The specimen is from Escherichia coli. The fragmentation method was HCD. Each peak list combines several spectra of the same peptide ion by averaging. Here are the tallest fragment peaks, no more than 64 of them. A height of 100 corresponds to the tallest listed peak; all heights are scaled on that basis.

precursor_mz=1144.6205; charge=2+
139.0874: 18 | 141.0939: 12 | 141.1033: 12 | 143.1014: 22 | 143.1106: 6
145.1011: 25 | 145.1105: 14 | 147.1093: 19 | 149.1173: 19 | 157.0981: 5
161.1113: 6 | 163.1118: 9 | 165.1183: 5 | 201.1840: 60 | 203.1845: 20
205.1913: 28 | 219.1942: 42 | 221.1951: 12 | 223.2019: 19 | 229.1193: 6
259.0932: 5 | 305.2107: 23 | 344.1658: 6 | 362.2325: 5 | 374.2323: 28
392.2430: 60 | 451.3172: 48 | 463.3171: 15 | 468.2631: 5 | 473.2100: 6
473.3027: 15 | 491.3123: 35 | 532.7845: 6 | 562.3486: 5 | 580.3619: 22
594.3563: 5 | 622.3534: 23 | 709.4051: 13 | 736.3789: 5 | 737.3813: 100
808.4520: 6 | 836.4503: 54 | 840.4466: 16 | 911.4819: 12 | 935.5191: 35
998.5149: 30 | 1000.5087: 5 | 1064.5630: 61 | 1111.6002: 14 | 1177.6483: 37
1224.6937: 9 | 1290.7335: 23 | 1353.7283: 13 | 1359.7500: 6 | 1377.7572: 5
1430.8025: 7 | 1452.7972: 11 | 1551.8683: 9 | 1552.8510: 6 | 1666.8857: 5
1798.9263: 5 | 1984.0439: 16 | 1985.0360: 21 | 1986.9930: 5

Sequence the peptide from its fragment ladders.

In neutral form, the 2+ precursor at m/z 1144.6205 has a mass of 2287.226 Da.

y ladder, starting at 19.018 for water plus a proton, read from the C-terminus:
y1 451.3172: +432.2994 = K(+304.21)
y2 580.3619: +129.0447 = E
y3 709.4051: +129.0432 = E
y4 840.4466: +131.0415 = M
y5 911.4819: +71.0353 = A
y6 998.5149: +87.0330 = S
y7 1111.6002: +113.0853 = L/I
y8 1224.6937: +113.0935 = L/I
y9 1353.7283: +129.0346 = E
y10 1452.7972: +99.0689 = V
y11 1551.8683: +99.0711 = V
y12 1666.8857: +115.0174 = D
Between the last y ion and the whole peptide (MH+): 621.35 = an unresolved gap

The b ladder begins at 1.007 (a proton) and is read from the N-terminus:
b1 392.2430: +391.2357 = S with the terminal +304.21
b2 491.3123: +99.0693 = V
b3 622.3534: +131.0411 = M
b4 737.3813: +115.0279 = D
b5 836.4503: +99.0690 = V
b6 935.5191: +99.0688 = V
b7 1064.5630: +129.0439 = E
b8 1177.6483: +113.0853 = L/I
b9 1290.7335: +113.0852 = L/I
b10 1377.7572: +87.0237 = S

We match the spectrum to [+304.2054]-SVMDVVELISAMEEK[+304.2054], calculated mass 2287.226 Da. The mass differences alone cannot distinguish L from I.

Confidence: 99%
Fragment matches: int. VE at 229.1193, int. EE at 259.0932, whole tag at 305.2107, b1 at 392.2430, y1 at 451.3172, a2 at 463.3171, b2-H2O at 473.3027, b2 at 491.3123, y2-H2O at 562.3486, y2 at 580.3619, a3 at 594.3563, b3 at 622.3534, y3 at 709.4051, b4 at 737.3813, a5 at 808.4520, b5 at 836.4503, y4 at 840.4466, y5 at 911.4819, b6 at 935.5191, y6 at 998.5149, b7 at 1064.5630, y7 at 1111.6002, b8 at 1177.6483, y8 at 1224.6937, b9 at 1290.7335, y9 at 1353.7283, b10-H2O at 1359.7500, b10 at 1377.7572, b11-H2O at 1430.8025, y10 at 1452.7972, y11 at 1551.8683, y11+i at 1552.8510, y12 at 1666.8857